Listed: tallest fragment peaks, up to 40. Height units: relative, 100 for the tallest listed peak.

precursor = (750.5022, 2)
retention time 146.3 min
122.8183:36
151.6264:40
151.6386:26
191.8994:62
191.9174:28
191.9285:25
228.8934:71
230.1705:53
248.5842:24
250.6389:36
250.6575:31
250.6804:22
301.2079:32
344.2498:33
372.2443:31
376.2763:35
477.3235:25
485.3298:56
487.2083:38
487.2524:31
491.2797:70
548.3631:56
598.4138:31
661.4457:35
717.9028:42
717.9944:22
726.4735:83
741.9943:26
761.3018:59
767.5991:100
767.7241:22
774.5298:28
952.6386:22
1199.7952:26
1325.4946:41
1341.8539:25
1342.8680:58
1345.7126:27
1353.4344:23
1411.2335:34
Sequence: [+229.1629]-AALLQILATK[+229.1629]
Est. probability: 99%
PTMs: a TMT 6/10/11-plex tag on the N-terminus and a TMT 6/10/11-plex tag on K10
Explained intensity: 37%
Backbone bonds with an ion: 9 of 9
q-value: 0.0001
Observed mass: 1498.990 Da
Order not fixed by the main ion series: none
Peak labels: 376.2763 -> y1; 477.3235 -> y2; 548.3631 -> y3; 661.4457 -> y4; 774.5298 -> y5; 1199.7952 -> y9; 301.2079 -> b1; 372.2443 -> b2; 485.3298 -> b3; 598.4138 -> b4; 726.4735 -> b5; 952.6386 -> b7; 344.2498 -> a2; 741.9943 -> prec-NH3^2; 230.1705 -> cleaved tag

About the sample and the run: Derived from Lacticaseibacillus rhamnosus. Experimental condition: strain: BS-Pro-8 (KCTC 15876BP); material: bacterial vesicles (extracellular vesicles and cell-derived vesicles, pooled); method: TMT 6-plex, nano-LC C18, Orbitrap Exploris 480; tmt channels: extracellular vesicles and cell-derived vesicles. The peptides come from proteins digested with trypsin. The technique used to fragment the peptides was HCD.